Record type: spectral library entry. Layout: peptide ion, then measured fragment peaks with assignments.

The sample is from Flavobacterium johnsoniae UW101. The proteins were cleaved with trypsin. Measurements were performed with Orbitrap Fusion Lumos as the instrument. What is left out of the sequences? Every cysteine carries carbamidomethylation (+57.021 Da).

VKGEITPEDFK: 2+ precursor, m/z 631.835
• '120.080' '35' (imm. F)
• '129.102' '999' (y(1)-H2O+)
• '130.086' '53' (y(1)-NH3+)
• '130.529' '18'
• '147.112' '96' (y(1)+)
• '156.802' '18'
• '178.209' '25'
• '199.107' '25' (internal TP)
• '214.118' '33'
• '215.139' '71' (internal IT)
• '216.098' '21'
• '227.104' '36' (internal PE)
• '228.171' '117' (b(2)+)
• '244.976' '19'
• '258.144' '27'
• '286.610' '20'
• '294.181' '274' (y(2)+)
• '315.166' '28' (internal KGE)
• '342.129' '90' (internal PED)
• '343.161' '46'
• '346.921' '19'
• '394.870' '30'
• '401.203' '30' (internal GEIT)
• '409.208' '51' (y(3)+)
• '428.250' '27' (internal KGEI)
• '529.295' '33'
• '532.256' '21'
• '573.788' '37' (y(10)-NH3++)
• '582.300' '261' (y(10)++)
• '617.294' '41' (y(5)-H2O+)
• '635.303' '434' (y(5)+)
• '718.344' '27' (y(6)-H2O+)
• '736.351' '180' (y(6)+)
• '749.469' '24'
• '849.434' '118' (y(7)+)
• '870.418' '73'
• '969.487' '89' (b(9)+)
• '978.472' '38' (y(8)+)
• '1017.485' '41' (y(9)-H2O+)
• '1035.498' '707' (y(9)+)
ID confidence: secure, 99%

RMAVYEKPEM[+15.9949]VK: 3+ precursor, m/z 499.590
• '129.102' '999' (y(1)-H2O+)
• '130.086' '67' (y(1)-NH3+)
• '136.075' '251' (imm. Y)
• '147.112' '110' (y(1)+)
• '199.107' '32' (internal PE-CO)
• '227.102' '34' (internal PE)
• '240.133' '186'
• '244.164' '38'
• '246.181' '32' (y(2)+)
• '278.159' '68' (y(5)-CH4SO++)
• '310.138' '80'
• '310.159' '223' (y(5)++)
• '329.217' '50' (y(3)-CH4SO+)
• '359.185' '90' (b(3)+)
• '374.137' '104' (internal PEM[+15.9949])
• '393.216' '77' (y(3)+)
• '403.197' '33'
• '430.259' '156' (a(4)+)
• '458.254' '445' (b(4)+)
• '473.204' '85' (internal PEM[+15.9949]V)
• '478.258' '212' (precursor-CH4SO+++)
• '504.248' '32' (y(4)-H2O+)
• '553.284' '34'
• '555.313' '429' (y(5)-CH4SO+)
• '593.321' '177' (a(5)+)
• '594.296' '55'
• '600.785' '33'
• '601.296' '42' (y(5)-H2O+)
• '619.310' '623' (y(5)+)
• '621.316' '424' (b(5)+)
• '629.831' '47'
• '722.364' '313' (a(6)+)
• '733.336' '43' (b(6)-NH3+)
• '737.418' '89'
• '747.400' '60' (y(6)+)
• '750.358' '570' (b(6)+)
• '767.383' '74'
• '878.451' '168' (b(7)+)
• '1160.369' '33'
• '1179.529' '34'
ID confidence: secure, 99%

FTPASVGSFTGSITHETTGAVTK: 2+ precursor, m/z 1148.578
• '169.097' '422' (internal PA)
• '176.107' '170'
• '221.128' '270' (a(2)+)
• '238.119' '537' (internal PAS-H2O)
• '248.160' '427' (y(2)+)
• '249.123' '176' (b(2)+)
• '256.129' '735' (internal PAS)
• '327.203' '208'
• '337.187' '392'
• '347.229' '196' (y(3)+)
• '355.198' '184' (internal PASV)
• '417.213' '176' (b(4)+)
• '475.288' '243' (y(5)+)
• '576.336' '258' (y(6)+)
• '677.384' '277' (y(7)+)
• '806.425' '290' (y(8)+)
• '847.422' '166' (y(17)++)
• '940.473' '186' (y(19)++)
• '942.429' '329'
• '943.484' '444' (y(9)+)
• '1015.513' '169' (y(21)-H2O++)
• '1016.012' '261' (y(21)-H2O++ isotope)
• '1024.519' '720' (y(21)++)
• '1044.533' '574' (y(10)+)
• '1142.542' '516'
• '1157.614' '226' (y(11)+)
• '1244.649' '236' (y(12)+)
• '1255.627' '365'
• '1301.669' '706' (y(13)+)
• '1347.619' '183'
• '1383.687' '613'
• '1402.717' '658' (y(14)+)
• '1446.687' '206'
• '1496.769' '190'
• '1549.786' '300' (y(15)+)
• '1550.791' '400' (y(15)+ isotope)
• '1636.823' '277' (y(16)+)
• '1675.825' '209' (y(17)-H2O+)
• '1693.841' '999' (y(17)+)
• '1879.939' '185' (y(19)+)
ID confidence: secure, 99%

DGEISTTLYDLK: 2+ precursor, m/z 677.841
• '127.050' '37'
• '129.102' '72' (y(1)-H2O+)
• '130.049' '69'
• '130.086' '51' (y(1)-NH3+)
• '145.060' '99' (a(2)+)
• '147.112' '81' (y(1)+)
• '173.055' '392' (b(2)+)
• '187.071' '78' (internal GE)
• '197.128' '73' (internal TL-H2O)
• '201.123' '86' (internal IS)
• '215.139' '107' (internal TL)
• '260.197' '247' (y(2)+)
• '267.062' '55'
• '272.124' '95' (internal STT-H2O)
• '274.103' '119' (a(3)+)
• '279.098' '45' (internal YD)
• '284.087' '151' (b(3)-H2O+)
• '290.135' '44' (internal STT)
• '302.098' '999' (b(3)+)
• '369.177' '43'
• '375.224' '179' (y(3)+)
• '385.208' '112'
• '392.182' '92' (internal LYD)
• '403.218' '86' (internal ISTT)
• '493.228' '60' (internal TLYD)
• '538.287' '245' (y(4)+)
• '548.270' '45'
• '566.283' '39'
• '642.394' '86'
• '645.288' '50'
• '651.371' '103' (y(5)+)
• '681.308' '87'
• '752.419' '212' (y(6)+)
• '853.467' '255' (y(7)+)
• '887.448' '41'
• '904.476' '59'
• '922.489' '52' (y(8)-H2O+)
• '940.498' '866' (y(8)+)
• '1047.600' '48'
• '1053.582' '283' (y(9)+)
ID confidence: secure, 99%

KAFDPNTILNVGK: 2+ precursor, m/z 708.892
• '129.097' '70'
• '129.102' '999' (y(1)-H2O+)
• '130.085' '68' (y(1)-NH3+)
• '136.075' '72'
• '147.112' '120' (y(1)+)
• '175.119' '93'
• '186.123' '265' (y(2)-H2O+)
• '187.107' '85' (y(2)-NH3+)
• '204.133' '283' (y(2)+)
• '212.102' '65' (internal PN)
• '214.118' '91' (internal NV)
• '241.095' '58'
• '244.165' '386'
• '297.154' '81'
• '303.202' '148' (y(3)+)
• '329.198' '80' (b(3)-H2O+)
• '329.975' '60'
• '357.248' '106'
• '373.798' '64'
• '404.212' '59'
• '417.245' '119' (y(4)+)
• '462.234' '190' (b(4)+)
• '478.281' '67' (y(9)++)
• '527.355' '73'
• '530.329' '130' (y(5)+)
• '690.416' '103'
• '723.369' '65'
• '778.915' '65'
• '838.935' '67'
• '887.457' '103' (b(8)+)
• '909.430' '99'
• '955.554' '453' (y(9)+)
• '1000.539' '115' (b(9)+)
• '1056.506' '85'
• '1070.581' '108' (y(10)+)
• '1097.561' '77' (b(10)-NH3+)
• '1114.588' '102' (b(10)+)
• '1180.491' '64'
• '1217.638' '105' (y(11)+)
• '1288.678' '128' (y(12)+)
ID confidence: secure, 99%

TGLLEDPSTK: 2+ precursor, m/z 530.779
• '120.080' '120'
• '120.085' '30'
• '129.102' '80' (y(1)-H2O+)
• '130.085' '63' (y(1)-NH3+)
• '131.081' '93' (a(2)+)
• '143.117' '49' (internal GL-CO)
• '147.112' '111' (y(1)+)
• '159.076' '285' (b(2)+)
• '171.112' '31' (internal GL)
• '199.180' '151' (internal LL-CO)
• '201.122' '34'
• '215.139' '28' (internal LE-CO)
• '227.139' '94'
• '227.175' '69' (internal LL)
• '230.149' '40' (y(2)-H2O+)
• '233.164' '34'
• '243.133' '30' (internal LE)
• '246.181' '37'
• '248.160' '80' (y(2)+)
• '254.150' '49' (b(3)-H2O+)
• '268.129' '42'
• '272.160' '489' (b(3)+)
• '357.248' '32'
• '358.161' '32' (internal LED)
• '414.235' '89' (y(4)-H2O+)
• '432.245' '999' (y(4)+)
• '522.286' '29'
• '539.258' '33'
• '547.272' '186' (y(5)+)
• '591.326' '32'
• '658.305' '36' (y(6)-H2O+)
• '676.314' '539' (y(6)+)
• '686.323' '47'
• '759.420' '49'
• '789.398' '912' (y(7)+)
• '798.331' '29'
• '799.327' '40'
• '815.368' '61'
• '902.481' '139' (y(8)+)
• '959.502' '145' (y(9)+)
ID confidence: secure, 99%